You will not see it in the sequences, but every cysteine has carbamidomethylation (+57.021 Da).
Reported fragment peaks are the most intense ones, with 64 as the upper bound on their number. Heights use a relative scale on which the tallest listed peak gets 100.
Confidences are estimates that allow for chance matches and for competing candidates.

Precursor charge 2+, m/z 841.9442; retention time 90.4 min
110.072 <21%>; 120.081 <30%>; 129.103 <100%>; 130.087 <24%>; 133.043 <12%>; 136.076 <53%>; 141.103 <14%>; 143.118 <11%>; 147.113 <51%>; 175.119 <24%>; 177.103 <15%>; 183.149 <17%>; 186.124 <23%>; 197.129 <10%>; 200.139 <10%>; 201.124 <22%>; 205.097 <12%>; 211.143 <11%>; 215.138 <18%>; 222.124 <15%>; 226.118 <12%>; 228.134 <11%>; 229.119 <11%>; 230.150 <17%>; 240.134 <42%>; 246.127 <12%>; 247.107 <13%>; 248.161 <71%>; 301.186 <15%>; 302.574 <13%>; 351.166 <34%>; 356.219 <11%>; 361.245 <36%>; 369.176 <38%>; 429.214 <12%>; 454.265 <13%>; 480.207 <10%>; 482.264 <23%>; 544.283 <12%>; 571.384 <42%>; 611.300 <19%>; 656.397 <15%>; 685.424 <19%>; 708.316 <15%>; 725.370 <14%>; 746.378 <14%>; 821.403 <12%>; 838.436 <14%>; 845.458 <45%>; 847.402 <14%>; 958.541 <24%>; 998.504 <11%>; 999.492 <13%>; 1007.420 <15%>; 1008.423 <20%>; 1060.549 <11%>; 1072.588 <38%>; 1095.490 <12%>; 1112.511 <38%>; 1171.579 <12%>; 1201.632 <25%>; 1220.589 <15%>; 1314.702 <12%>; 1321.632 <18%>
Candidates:
1) [Gln->pyro-Glu]-QKELENLCNPIITK (confidence 99%)
Calculated monoisotopic mass: 1681.8709 Da
Precursor mass error: +1.7 ppm
Measured neutral mass: 1681.874 Da
Stretches of unproven order: Q1-K2, P10-I11
Labelled peaks:
129.103: y1-H2O
248.161: y2
147.113: y1
845.458: y7
571.384: y5
240.134: b2
1072.588: y9
1112.511: b9
369.176: b3
361.245: y3
351.166: b3-H2O
1201.632: y10
130.087: y1-NH3
958.541: y8
482.264: b4
611.300: b5
685.424: y6
215.138: IT internal
183.149: PI-CO internal
230.150: y2-H2O
222.124: b2-H2O
708.316: b6-NH3
838.436: b7
454.265: a4
133.043: immonium C(cam)
1314.702: y11
821.403: b7-NH3
1095.490: b9-NH3
228.134: NL internal
211.143: PI internal
200.139: NL-CO internal
197.129: IT-H2O internal

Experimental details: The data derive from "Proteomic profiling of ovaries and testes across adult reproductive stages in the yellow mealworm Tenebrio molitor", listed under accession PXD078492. organism=Tenebrio molitor. Conditions of this sample: material: ovary; time: 1 days post-eclosion. The peptides come from proteins digested with trypsin. Recorded with HCD fragmentation (instrument: Q Exactive HF).